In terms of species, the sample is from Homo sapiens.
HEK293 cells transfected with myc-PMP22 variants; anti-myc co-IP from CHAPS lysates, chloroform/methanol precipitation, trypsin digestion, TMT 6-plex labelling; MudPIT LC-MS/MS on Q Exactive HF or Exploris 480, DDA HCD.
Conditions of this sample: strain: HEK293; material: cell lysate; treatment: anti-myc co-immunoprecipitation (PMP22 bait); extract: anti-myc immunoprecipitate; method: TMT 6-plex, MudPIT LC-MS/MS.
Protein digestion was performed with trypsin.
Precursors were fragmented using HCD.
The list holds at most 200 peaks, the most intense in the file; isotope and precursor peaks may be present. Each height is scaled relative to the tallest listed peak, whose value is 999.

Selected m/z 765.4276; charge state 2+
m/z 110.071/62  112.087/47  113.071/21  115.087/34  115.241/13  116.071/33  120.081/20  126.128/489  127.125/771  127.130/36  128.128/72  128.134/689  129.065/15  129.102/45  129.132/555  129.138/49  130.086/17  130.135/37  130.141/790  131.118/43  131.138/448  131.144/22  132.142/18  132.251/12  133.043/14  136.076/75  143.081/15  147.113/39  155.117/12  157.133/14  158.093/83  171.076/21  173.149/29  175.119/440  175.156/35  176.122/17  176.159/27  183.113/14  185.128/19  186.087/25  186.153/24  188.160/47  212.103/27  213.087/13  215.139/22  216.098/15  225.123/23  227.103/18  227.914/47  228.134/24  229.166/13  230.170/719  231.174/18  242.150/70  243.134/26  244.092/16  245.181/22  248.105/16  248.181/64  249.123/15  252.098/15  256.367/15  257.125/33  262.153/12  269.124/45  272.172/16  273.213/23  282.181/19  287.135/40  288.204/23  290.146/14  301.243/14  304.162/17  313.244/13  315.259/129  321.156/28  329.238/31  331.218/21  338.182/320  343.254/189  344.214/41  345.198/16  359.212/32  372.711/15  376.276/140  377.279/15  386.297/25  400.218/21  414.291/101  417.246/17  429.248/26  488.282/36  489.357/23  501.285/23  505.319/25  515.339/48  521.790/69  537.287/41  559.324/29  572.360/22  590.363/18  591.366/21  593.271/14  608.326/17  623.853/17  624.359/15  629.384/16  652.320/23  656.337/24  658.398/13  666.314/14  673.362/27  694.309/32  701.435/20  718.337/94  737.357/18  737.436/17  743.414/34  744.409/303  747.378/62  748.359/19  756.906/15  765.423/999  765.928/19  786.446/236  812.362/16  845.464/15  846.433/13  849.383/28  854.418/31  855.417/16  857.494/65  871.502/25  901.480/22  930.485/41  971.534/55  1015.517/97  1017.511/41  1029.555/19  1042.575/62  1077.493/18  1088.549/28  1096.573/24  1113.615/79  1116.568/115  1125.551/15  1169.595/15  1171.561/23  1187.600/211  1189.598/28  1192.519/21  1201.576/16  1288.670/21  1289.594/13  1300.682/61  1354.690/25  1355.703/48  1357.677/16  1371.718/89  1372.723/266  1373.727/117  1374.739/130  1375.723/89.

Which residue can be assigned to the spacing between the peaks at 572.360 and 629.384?
A residue mass of 57.021, that of glycine (G), matches the observed gap of 57.024.

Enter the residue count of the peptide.
It contains 13 residues.

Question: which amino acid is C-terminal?
Arginine, i.e. R.

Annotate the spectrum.
765.423 precursor++, 130.141 reporter ion, 127.125 reporter ion, 230.170 whole tag, 128.134 reporter ion, 129.132 reporter ion, 126.128 reporter ion, 131.138 reporter ion, 175.119 y1+, 744.409 b6+, 786.446 y7+, 1187.600 y12+, 343.254 b1+, 315.259 a1+, 1116.568 y11+, 414.291 b2+, 1015.517 y10+, 158.093 y1-NH3+, 1113.615 b10+, 128.128 reporter ion, 857.494 b7+, 1042.575 b9+, 971.534 b8+, 129.138 reporter ion, 515.339 b3+, 112.087 Imm-R-NH3, 287.135 y2-NH3+, 130.135 reporter ion, 488.282 y4+, 127.130 reporter ion, 257.125 int(NAA), 559.324 y5+, 673.362 y6+, 386.297 a2+, 656.337 y6-NH3+, 131.144 reporter ion, 901.480 y8+, 572.360 b4+, 400.218 y3-NH3+, 765.928 precursor++ iso1, 231.174 whole tag iso1, 132.142 reporter ion iso1, 417.246 y3+, 304.162 y2+, 176.122 y1+ iso1, 629.384 b5+, 1169.595 y12-H2O+, 216.098 int(TGG)

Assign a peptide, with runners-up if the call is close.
{"[TMT6plex]-IATGGDINAAIER": "99%"}

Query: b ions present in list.
b1, b2, b3, b4, b5, b6, b7, b8, b9 and b10.